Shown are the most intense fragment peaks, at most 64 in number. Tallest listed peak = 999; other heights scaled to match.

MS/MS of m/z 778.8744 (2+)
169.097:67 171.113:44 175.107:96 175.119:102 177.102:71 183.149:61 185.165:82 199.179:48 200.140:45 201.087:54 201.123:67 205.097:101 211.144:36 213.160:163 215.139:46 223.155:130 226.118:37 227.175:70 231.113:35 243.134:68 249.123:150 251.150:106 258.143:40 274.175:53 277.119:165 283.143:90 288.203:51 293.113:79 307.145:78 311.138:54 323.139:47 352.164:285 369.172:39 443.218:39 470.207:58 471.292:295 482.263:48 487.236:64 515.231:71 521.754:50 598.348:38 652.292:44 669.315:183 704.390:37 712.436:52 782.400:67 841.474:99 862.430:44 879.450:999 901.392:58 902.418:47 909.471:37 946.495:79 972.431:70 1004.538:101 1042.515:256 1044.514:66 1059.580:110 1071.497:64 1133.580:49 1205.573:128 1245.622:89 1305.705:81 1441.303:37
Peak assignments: 175.119 (y1 +R) | 443.218 (y3 +HM) | 669.315 (y5 +PE) | 782.400 (y6 +L) | 879.450 (y7 +P) | 1042.515 (y8 +Y) | 521.754 (y8++) | 1205.573 (y9 +Y) | 205.097 (b2 +GF) | 352.164 (b3 +F) | 515.231 (b4 +Y) | 652.292 (y5-NH3) | 862.430 (y7-NH3) | 177.102 (a2) | 487.236 (a4)
Ranked matches: {"GFFYYPLPEHMR": "near certain"}
PTMs: none
Elemental formula: C76H101N17O17S
Calculated mass: 1555.7282 Da
Precursor error: +3.9 ppm
Bond coverage: 8 of 11
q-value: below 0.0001
Protein match: DMSO reductase chain A (dmsA, O67280)
Location: 719-730
Precursor neutral mass: 1555.734 Da
Stretches of unproven order: G1-F2, P8-E9, H10-M11

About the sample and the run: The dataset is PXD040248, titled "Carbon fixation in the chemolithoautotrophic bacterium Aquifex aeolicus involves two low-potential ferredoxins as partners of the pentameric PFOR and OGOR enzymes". The biological material was derived from Aquifex aeolicus. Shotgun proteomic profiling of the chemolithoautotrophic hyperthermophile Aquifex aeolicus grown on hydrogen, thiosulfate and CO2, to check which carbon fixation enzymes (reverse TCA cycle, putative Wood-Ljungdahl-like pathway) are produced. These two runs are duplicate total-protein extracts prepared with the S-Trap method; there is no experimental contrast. The digesting enzyme was trypsin. Instrument used: Q Exactive. Fragmentation used: HCD.